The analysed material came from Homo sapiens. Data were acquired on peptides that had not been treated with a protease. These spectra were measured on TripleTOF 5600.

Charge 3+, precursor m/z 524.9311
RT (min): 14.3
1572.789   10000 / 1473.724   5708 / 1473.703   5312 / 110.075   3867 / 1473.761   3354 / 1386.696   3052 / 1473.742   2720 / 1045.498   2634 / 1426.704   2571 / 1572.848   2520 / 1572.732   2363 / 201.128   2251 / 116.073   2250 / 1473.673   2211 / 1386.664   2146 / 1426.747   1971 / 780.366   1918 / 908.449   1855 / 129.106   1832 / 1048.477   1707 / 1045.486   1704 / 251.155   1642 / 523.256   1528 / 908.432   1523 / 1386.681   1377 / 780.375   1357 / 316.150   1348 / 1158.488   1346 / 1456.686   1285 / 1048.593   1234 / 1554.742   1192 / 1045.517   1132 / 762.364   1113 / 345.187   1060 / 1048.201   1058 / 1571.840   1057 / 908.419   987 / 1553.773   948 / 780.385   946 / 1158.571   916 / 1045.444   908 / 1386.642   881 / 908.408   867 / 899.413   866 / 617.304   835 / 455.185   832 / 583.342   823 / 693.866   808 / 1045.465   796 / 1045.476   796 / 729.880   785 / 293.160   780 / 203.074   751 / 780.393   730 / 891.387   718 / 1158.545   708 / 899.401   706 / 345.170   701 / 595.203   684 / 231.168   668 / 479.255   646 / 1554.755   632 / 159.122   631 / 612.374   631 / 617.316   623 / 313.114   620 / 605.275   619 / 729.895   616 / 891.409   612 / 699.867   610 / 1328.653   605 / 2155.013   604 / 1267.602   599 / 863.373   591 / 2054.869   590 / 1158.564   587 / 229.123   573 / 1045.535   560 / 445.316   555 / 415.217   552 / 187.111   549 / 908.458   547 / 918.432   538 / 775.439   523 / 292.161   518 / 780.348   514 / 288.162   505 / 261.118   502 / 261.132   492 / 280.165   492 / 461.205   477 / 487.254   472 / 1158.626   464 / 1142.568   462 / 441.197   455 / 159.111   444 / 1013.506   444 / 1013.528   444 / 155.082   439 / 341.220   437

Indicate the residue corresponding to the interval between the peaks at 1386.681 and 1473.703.
A difference of 87.022 is observed; it matches serine (S), residue mass 87.032.

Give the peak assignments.
261.118	y2
461.205	y4
617.304	y5
780.366	y6
908.419	y7
1045.486	y8
1158.564	y9
1386.681	y11
1473.703	y12
187.111	b2
415.217	b4
1426.704	b12
762.364	y6-18
891.387	y7-17
1456.686	y12-17
159.111	a2

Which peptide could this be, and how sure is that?
  VSDLLHQYREANQ [near certain, 99%]

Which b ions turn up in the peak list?
b2, b4 and b12.

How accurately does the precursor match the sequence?
Calculation gives m/z 524.9303, hence an error of +1.4 ppm.